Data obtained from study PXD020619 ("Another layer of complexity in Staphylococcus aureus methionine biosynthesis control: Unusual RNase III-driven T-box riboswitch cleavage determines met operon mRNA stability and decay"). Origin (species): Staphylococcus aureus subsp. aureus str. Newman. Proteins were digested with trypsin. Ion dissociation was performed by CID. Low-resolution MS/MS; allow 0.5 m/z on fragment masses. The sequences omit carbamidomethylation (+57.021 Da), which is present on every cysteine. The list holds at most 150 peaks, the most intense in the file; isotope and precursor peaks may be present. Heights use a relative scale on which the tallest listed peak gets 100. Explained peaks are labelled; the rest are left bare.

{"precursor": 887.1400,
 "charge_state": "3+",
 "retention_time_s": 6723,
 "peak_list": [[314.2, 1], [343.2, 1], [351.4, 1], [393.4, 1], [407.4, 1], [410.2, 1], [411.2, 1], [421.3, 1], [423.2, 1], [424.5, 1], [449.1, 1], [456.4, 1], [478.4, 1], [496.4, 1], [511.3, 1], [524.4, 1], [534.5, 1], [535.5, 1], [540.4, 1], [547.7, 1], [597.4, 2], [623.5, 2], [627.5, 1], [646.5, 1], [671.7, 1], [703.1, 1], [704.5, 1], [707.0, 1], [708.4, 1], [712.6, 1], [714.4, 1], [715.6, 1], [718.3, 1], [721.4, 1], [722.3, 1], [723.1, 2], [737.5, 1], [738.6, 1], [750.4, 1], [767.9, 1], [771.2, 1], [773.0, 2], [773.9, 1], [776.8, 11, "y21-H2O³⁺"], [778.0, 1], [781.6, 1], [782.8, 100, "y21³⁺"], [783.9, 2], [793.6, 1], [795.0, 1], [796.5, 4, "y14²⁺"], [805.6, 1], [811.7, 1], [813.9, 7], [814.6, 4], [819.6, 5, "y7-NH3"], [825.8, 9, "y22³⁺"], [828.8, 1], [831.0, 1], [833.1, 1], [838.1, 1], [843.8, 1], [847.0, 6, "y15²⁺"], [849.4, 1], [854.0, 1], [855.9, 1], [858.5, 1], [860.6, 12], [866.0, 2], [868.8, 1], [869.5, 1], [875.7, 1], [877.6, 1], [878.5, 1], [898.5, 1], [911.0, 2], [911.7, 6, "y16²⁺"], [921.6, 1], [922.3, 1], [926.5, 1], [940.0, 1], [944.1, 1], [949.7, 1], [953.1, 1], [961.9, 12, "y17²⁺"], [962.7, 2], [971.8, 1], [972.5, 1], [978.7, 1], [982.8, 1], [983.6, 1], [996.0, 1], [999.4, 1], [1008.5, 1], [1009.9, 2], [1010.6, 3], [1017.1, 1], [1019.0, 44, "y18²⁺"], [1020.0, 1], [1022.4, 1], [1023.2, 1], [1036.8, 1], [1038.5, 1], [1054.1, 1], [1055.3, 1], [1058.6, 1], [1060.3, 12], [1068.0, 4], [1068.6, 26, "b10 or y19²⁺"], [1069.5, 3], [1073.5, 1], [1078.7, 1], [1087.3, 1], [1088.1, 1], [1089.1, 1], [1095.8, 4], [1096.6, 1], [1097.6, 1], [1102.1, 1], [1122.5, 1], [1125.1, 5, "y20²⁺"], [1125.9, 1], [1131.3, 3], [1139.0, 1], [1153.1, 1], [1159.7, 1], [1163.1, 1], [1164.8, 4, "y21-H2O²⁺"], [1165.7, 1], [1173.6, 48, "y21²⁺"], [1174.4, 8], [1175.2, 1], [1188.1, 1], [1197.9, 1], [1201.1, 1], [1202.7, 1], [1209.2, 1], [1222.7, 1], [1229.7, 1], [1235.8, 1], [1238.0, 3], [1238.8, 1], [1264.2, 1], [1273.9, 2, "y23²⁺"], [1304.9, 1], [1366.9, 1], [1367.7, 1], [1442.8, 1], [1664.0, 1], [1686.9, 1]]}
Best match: LAEPIVNTETGEIVVEEGTVLDR[Label:13C(6)15N(4)]R[Label:13C(6)15N(4)]
Chance of being right: 99%
Lower-ranked matches: none close
Chemical formula: C101[13C]12H191N23[15N]8O41
Theoretical neutral mass: 2658.3979 Da
Explained intensity: 64%
Organism: Staphylococcus aureus
Measured neutral mass: 2658.398 Da
Order not shown by the fragments: I5-V6, G11-R24